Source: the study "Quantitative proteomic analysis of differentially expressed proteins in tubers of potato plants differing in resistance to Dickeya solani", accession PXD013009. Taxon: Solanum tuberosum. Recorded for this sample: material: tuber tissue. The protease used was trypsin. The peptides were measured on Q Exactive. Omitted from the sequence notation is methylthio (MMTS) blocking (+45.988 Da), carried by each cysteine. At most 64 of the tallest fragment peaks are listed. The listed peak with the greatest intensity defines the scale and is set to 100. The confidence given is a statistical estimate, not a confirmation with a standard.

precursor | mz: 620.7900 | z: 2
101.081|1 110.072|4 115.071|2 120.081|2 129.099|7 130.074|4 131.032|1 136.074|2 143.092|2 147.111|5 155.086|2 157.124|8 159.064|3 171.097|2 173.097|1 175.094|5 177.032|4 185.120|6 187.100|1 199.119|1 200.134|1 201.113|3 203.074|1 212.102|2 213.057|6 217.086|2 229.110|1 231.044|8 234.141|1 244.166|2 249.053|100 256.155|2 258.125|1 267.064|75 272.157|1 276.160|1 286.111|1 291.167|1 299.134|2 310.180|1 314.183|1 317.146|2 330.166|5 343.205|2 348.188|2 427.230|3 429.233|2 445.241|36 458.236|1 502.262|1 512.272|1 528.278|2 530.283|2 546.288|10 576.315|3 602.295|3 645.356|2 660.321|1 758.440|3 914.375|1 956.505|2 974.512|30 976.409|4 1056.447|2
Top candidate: AIAADTSGDYEK
How sure: high, 90%
Modified residues: none | Formula: C52H81N13O22 | Theoretical neutral mass: 1239.5619 Da | Precursor mass error: +2.8 ppm | Share of listed intensity explained: 3%
Matched peaks: 147.111 (y_1); 136.074 (imm(Y)); 1056.447 (y_10); 276.160 (y_2); 914.375 (y_8)